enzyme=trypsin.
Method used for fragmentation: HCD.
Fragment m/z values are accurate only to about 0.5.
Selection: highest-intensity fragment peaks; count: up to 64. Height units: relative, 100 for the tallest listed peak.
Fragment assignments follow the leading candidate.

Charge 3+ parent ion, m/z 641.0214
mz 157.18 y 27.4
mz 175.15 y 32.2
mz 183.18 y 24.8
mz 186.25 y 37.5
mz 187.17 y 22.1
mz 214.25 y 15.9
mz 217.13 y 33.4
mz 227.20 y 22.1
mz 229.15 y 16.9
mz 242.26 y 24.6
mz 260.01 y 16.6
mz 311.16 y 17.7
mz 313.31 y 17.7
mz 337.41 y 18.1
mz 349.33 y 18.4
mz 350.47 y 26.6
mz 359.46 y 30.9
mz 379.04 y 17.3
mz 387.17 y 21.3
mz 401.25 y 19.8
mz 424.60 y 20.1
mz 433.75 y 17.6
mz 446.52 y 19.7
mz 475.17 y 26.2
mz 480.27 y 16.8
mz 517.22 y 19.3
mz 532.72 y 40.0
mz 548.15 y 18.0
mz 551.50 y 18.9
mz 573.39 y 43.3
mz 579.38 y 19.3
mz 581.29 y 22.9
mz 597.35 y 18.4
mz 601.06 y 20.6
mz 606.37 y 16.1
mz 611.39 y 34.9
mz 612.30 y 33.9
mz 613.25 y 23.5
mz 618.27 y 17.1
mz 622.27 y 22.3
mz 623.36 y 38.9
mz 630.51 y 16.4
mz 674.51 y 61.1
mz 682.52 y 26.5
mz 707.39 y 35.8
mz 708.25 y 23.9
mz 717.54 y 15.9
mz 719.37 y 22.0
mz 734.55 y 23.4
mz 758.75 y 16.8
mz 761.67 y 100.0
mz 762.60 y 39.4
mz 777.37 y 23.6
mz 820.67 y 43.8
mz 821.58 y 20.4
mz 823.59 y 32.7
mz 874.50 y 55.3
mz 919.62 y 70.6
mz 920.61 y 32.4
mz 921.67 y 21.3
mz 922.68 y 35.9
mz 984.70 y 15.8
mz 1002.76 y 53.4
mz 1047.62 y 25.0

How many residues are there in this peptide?
Residue count: 17.

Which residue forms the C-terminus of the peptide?
That is arginine (R).

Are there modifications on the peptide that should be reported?
No reportable modification.

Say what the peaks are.
175.15 [y1], 401.25 [y3], 573.39 [y5], 674.51 [y6], 874.50 [y8], 1002.76 [y9], 551.50 [y10(2+)], 313.31 [b3], 579.38 [b5], 707.39 [b6], 820.67 [b7], 919.62 [b8], 1047.62 [b9], 581.29 [b10(2+)], 821.58 [b7 M+1], 920.61 [b8 M+1]

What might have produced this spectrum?
LAQEHQLVQLSTGDILR
Conf.: very strong

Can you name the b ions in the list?
b3, b5, b6, b7, b8, b9 and b10.